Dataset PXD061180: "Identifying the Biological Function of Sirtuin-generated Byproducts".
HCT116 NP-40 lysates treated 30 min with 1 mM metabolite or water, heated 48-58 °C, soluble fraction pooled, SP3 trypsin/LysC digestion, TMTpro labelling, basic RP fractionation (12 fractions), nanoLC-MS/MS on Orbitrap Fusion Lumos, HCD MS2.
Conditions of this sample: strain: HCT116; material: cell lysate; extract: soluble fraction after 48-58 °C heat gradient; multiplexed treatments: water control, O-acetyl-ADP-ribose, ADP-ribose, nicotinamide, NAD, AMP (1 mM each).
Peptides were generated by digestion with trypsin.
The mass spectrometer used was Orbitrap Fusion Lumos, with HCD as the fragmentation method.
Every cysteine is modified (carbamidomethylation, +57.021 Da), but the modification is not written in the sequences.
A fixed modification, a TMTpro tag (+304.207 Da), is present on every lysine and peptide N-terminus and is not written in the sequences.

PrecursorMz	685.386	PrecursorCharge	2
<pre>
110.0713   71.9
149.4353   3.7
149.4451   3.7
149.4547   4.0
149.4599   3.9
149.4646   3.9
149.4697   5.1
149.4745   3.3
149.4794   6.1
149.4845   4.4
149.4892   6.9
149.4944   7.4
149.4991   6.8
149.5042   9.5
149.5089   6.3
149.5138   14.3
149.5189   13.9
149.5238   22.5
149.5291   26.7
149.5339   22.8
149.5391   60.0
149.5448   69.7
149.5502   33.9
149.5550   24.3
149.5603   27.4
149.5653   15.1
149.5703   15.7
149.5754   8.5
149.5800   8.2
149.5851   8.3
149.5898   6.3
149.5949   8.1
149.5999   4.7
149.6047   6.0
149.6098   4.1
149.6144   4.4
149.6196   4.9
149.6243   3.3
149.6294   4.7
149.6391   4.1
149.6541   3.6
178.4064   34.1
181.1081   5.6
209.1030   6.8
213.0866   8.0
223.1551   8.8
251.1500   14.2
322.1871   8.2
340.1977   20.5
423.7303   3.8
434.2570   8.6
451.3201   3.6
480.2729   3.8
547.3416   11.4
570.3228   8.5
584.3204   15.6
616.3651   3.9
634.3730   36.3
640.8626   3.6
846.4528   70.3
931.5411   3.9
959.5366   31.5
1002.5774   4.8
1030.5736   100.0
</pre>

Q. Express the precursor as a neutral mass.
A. 1368.757 Da, the result of (m/z minus 1.00728) times 2.

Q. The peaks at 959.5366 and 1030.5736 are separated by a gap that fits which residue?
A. Delta = 71.0370; match: alanine (A) (residue mass 71.0371).

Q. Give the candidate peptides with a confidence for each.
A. ELSPDIAHLA - 99%

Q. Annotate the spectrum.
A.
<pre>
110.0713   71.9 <Imm-H>
149.4353   3.7 <unassigned>
149.4451   3.7 <unassigned>
149.4547   4.0 <unassigned>
149.4599   3.9 <unassigned>
149.4646   3.9 <unassigned>
149.4697   5.1 <unassigned>
149.4745   3.3 <unassigned>
149.4794   6.1 <unassigned>
149.4845   4.4 <unassigned>
149.4892   6.9 <unassigned>
149.4944   7.4 <unassigned>
149.4991   6.8 <unassigned>
149.5042   9.5 <unassigned>
149.5089   6.3 <unassigned>
149.5138   14.3 <unassigned>
149.5189   13.9 <unassigned>
149.5238   22.5 <unassigned>
149.5291   26.7 <unassigned>
149.5339   22.8 <unassigned>
149.5391   60.0 <unassigned>
149.5448   69.7 <unassigned>
149.5502   33.9 <unassigned>
149.5550   24.3 <unassigned>
149.5603   27.4 <unassigned>
149.5653   15.1 <unassigned>
149.5703   15.7 <unassigned>
149.5754   8.5 <unassigned>
149.5800   8.2 <unassigned>
149.5851   8.3 <unassigned>
149.5898   6.3 <unassigned>
149.5949   8.1 <unassigned>
149.5999   4.7 <unassigned>
149.6047   6.0 <unassigned>
149.6098   4.1 <unassigned>
149.6144   4.4 <unassigned>
149.6196   4.9 <unassigned>
149.6243   3.3 <unassigned>
149.6294   4.7 <unassigned>
149.6391   4.1 <unassigned>
149.6541   3.6 <unassigned>
178.4064   34.1 <unassigned>
181.1081   5.6 <unassigned>
209.1030   6.8 <unassigned>
213.0866   8.0 <unassigned>
223.1551   8.8 <unassigned>
251.1500   14.2 <unassigned>
322.1871   8.2 <y(3)-H2O>
340.1977   20.5 <y(3)>
423.7303   3.8 <unassigned>
434.2570   8.6 <b(1)>
451.3201   3.6 <unassigned>
480.2729   3.8 <unassigned>
547.3416   11.4 <b(2)>
570.3228   8.5 <unassigned>
584.3204   15.6 <b(8)++>
616.3651   3.9 <b(3)-H2O>
634.3730   36.3 <b(3)>
640.8626   3.6 <b(9)++>
846.4528   70.3 <b(5)>
931.5411   3.9 <a(6)>
959.5366   31.5 <b(6)>
1002.5774   4.8 <a(7)>
1030.5736   100.0 <b(7)>
</pre>

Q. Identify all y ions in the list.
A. y3.

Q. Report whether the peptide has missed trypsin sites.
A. The peptide contains none.